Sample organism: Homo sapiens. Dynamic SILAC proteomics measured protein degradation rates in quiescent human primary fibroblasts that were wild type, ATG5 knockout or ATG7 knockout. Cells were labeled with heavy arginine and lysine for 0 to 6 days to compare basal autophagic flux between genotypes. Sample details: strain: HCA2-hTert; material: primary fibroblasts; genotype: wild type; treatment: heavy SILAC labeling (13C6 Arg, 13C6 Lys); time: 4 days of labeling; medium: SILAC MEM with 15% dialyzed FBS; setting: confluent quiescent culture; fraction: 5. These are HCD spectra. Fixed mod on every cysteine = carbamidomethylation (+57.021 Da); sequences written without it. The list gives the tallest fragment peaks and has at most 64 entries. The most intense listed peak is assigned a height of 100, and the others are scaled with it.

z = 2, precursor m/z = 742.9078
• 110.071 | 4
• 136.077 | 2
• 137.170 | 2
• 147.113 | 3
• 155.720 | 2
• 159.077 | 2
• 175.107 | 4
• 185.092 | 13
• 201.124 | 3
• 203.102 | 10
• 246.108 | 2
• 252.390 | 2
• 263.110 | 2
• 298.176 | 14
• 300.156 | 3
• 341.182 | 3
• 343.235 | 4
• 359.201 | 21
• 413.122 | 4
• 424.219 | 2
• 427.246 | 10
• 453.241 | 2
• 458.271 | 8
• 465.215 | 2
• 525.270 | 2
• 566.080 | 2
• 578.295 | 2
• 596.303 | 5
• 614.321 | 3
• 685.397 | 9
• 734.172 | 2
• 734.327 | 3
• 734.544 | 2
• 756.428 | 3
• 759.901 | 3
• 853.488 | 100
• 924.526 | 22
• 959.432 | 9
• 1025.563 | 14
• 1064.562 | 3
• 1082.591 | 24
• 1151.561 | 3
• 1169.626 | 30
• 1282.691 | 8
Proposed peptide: TTLSGTAPAAGVVPSR (99%)
PTMs: none
Calculated monoisotopic mass: 1483.7995 Da
Precursor mass error: +1.1 ppm
Share of listed intensity explained: 81%
Protein match: Microtubule-associated protein 4 (MAP4, P27816)
Residues: 873-888
Organism: Homo sapiens
Marked peaks: 159.077: int. GT, 175.107: a2, 185.092: b2-H2O, 201.124: int. LS, 203.102: b2, 246.108: int. SGT, 298.176: b3-H2O, 341.182: int. TAPA, 359.201: y3, 427.246: y9^2, 458.271: y4, 614.321: b7-H2O, 685.397: y7, 756.428: y8, 853.488: y9, 924.526: y10, 1025.563: y11, 1082.591: y12, 1169.626: y13, 1282.691: y14